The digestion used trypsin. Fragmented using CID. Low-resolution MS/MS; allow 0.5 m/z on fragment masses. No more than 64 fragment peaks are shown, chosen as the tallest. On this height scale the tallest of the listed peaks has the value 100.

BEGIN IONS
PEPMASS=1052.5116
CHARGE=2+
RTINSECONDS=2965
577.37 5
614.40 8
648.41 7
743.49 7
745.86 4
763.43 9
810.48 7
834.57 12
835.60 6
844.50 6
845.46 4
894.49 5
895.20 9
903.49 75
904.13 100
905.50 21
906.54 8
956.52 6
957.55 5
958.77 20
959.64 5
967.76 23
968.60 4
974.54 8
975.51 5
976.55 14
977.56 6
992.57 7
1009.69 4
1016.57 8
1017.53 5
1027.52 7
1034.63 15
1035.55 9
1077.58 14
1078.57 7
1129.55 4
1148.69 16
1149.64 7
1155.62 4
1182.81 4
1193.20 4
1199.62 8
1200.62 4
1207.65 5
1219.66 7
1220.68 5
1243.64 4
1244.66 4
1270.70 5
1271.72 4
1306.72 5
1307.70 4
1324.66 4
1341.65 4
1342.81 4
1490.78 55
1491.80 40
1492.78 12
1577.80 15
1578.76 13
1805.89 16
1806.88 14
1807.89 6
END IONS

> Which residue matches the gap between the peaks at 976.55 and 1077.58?
Difference 101.03, in line with threonine (T) (residue mass 101.05).

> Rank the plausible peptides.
{"VAQPMSPSSAATAAADASMLAR": 0.99}

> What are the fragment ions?
y5+ 577.37 | b6+ 614.40 | y6+ 648.41 | y16++ 745.86 | y7+ 763.43 | y8+ 834.57 | y8+ M+1 835.60 | y19++ 903.49 | y9+ 905.50 | y9+ M+1 906.54 | b10+ 956.52 | y20++ 967.76 | y10+ 976.55 | y10+ M+1 977.56 | b11+ 1027.52 | y11+ 1077.58 | y11+ M+1 1078.57 | y12+ 1148.69 | y12+ M+1 1149.64 | b13+ 1199.62 | b13+ M+1 1200.62 | y13+ 1219.66 | y13+ M+1 1220.68 | b14+ 1270.70 | b14+ M+1 1271.72 | y14+ 1306.72 | y14+ M+1 1307.70 | b15-NH3+ 1324.66 | b15+ 1341.65 | b15+ M+1 1342.81 | y16+ 1490.78 | y16+ M+1 1491.80 | y17+ 1577.80 | y17+ M+1 1578.76 | y19+ 1805.89 | y19+ M+1 1806.88

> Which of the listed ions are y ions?
y5, y6, y7, y8, y9, y10, y11, y12, y13, y14, y16, y17, y19 and y20.

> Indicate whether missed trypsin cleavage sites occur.
The peptide contains none.

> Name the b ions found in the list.
b6, b10, b11, b13, b14 and b15.